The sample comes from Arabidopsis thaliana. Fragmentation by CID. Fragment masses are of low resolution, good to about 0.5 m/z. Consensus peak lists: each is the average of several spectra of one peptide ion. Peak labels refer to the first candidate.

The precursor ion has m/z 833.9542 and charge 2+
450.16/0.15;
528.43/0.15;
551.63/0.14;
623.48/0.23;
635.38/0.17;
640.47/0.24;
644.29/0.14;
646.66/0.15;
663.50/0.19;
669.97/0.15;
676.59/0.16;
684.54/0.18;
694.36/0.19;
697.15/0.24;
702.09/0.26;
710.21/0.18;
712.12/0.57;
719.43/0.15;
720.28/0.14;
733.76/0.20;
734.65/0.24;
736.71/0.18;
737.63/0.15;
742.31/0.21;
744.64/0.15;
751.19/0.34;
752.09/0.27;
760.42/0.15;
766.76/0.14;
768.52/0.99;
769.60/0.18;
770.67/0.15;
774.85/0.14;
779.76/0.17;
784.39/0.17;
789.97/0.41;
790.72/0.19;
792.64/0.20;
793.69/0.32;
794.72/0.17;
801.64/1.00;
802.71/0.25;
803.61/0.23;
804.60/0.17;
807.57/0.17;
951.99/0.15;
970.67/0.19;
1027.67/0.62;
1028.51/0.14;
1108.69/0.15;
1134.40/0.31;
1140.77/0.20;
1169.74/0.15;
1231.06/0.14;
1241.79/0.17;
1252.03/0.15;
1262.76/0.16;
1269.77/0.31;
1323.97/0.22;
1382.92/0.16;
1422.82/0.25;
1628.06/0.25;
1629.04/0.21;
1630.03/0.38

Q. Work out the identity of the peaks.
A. 744.64: y7; 970.67: y9 +PE; 1027.67: y10 +G; 1140.77: y11 +L; 1269.77: y12 +E; 1382.92: y13 +L; 640.47: b6; 1108.69: b11; 1422.82: b14 +SQV; 623.48: b6-NH3; 1028.51: y10 13C

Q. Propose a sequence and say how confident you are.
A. GNILELGPENASQVIL (confidence 99%)

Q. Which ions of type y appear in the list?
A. y7, y9, y10, y11, y12 and y13.

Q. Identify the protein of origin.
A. Ferredoxin-dependent glutamate synthase 1, chloroplastic/mitochondrial (GLU1, Q9ZNZ7), residues 635 to 650.

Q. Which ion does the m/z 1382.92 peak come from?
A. That's y13 at m/z 1382.92, in other words the last 13 residues (LELGPENASQVIL), charge 1+.

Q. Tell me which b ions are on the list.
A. b6, b11 and b14.